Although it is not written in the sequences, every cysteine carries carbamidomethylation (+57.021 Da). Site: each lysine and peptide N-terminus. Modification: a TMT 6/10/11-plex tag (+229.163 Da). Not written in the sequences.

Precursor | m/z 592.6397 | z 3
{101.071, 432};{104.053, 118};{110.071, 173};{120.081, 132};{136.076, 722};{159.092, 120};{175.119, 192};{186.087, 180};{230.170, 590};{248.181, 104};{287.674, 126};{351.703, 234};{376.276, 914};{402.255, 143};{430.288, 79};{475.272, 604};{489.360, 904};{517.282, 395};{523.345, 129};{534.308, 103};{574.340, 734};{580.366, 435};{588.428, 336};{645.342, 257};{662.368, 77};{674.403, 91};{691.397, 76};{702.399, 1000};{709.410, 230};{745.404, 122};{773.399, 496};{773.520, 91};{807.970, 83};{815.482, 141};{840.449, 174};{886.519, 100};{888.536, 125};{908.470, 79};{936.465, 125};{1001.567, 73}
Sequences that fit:
- TADQQYMEGFK - secure, 99%
PTMs: only the fixed ones; Elemental formula: C73[13C]8H124N16[15N]2O24S; Monoisotopic mass: 1774.8966 Da; Precursor mass error: +0.4 ppm; Protein: Hsp90 co-chaperone Cdc37 (Cdc37, Q63692); Location: 244-254; Stretches of unproven order: T1-A2
Peak identities:
m/z 376.28: y1
m/z 136.08: immonium Y
m/z 230.17: whole tag
m/z 773.40: b5
m/z 580.37: y3
m/z 101.07: immonium Q
m/z 517.28: b3
m/z 645.34: b4
m/z 709.41: y4
m/z 840.45: y5
m/z 402.26: b2
m/z 120.08: immonium F
m/z 523.35: y2
m/z 936.47: b6
m/z 745.40: a5
m/z 104.05: immonium M
m/z 908.47: a6
m/z 691.40: y4-H2O

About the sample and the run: The analysed material came from Rattus norvegicus. RIPA lysis, TCEP reduction, iodoacetamide alkylation, methanol/chloroform precipitation, trypsin/LysC digestion, TMT10plex labelling and pooling, TiO2 phosphopeptide enrichment; nano RP-LC MS/MS on an LTQ Orbitrap Elite with C18 PepMap columns. Enzyme used for proteolysis: trypsin. Recorded on LTQ Orbitrap Elite.